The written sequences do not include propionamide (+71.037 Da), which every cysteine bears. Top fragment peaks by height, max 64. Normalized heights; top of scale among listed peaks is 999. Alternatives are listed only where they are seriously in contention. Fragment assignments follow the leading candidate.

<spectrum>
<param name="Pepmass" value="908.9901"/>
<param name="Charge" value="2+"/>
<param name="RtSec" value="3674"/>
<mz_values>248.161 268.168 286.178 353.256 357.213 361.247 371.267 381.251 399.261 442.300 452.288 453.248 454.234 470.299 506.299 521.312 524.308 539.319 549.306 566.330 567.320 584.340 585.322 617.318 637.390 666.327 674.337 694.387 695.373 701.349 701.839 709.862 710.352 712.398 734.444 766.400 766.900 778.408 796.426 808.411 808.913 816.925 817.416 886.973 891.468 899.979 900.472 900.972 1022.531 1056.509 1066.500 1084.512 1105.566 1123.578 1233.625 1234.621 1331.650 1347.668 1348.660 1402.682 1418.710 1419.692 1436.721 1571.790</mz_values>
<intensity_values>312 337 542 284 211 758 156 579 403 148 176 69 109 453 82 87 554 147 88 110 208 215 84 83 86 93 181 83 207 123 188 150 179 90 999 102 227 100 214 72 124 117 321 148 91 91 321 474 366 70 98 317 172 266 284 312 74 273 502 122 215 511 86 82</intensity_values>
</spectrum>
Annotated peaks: 248.161 -> y2, 361.247 -> y3, 524.308 -> y4, 637.390 -> y5, 734.444 -> y6, 1022.531 -> y8, 1105.566 -> y9, 1233.625 -> y10, 617.318 -> y10^2, 1347.668 -> y11, 674.337 -> y11^2, 1418.710 -> y12, 709.862 -> y12^2, 766.400 -> y13^2, 816.925 -> y14^2, 286.178 -> b3, 399.261 -> b4, 470.299 -> b5, 584.340 -> b6, 712.398 -> b7, 506.299 -> y4-H2O, 701.349 -> y12-NH3^2, 808.411 -> y14-NH3^2, 268.168 -> b3-H2O, 381.251 -> b4-H2O, 452.288 -> b5-H2O, 566.330 -> b6-H2O, 567.320 -> b6-NH3, 694.387 -> b7-H2O, 695.373 -> b7-NH3, 778.408 -> b8-NH3, 891.468 -> b9-H2O, 1066.500 -> b10-NH3, 371.267 -> a4, 442.300 -> a5, 899.979 -> parent-H2O^2, 900.472 -> parent-NH3^2, 808.913 -> y14-NH3^2 13C, 900.972 -> parent-NH3^2 13C, 1234.621 -> y10 13C
Sequences that fit:
* AITIANQT(-h2o)NCPLYITK 0.90
Modifications: dehydration on T8
Formula: C81H133N21O24S
Calculated monoisotopic mass: 1815.9553 Da
Mass error: +5.7 ppm
Share of listed intensity explained: 70%
Cleavages seen: 12 of 15
Source protein: Dihydropyrimidinase-related protein 2 (DPYSL2, Q16555)
Position in protein: 239-254
Species: Homo sapiens
Measured neutral mass: 1815.966 Da
Order taken from the database: A1-I2, N9-C10, T15-K16

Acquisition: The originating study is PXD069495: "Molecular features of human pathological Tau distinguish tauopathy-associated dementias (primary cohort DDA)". Species of origin: Homo sapiens. Sample conditions: material: cerebral cortex; clinical group: chronic traumatic encephalopathy; extract: sarkosyl-insoluble fraction. The protein sample was treated with trypsin for digestion. The measurements were made on timsTOF Pro.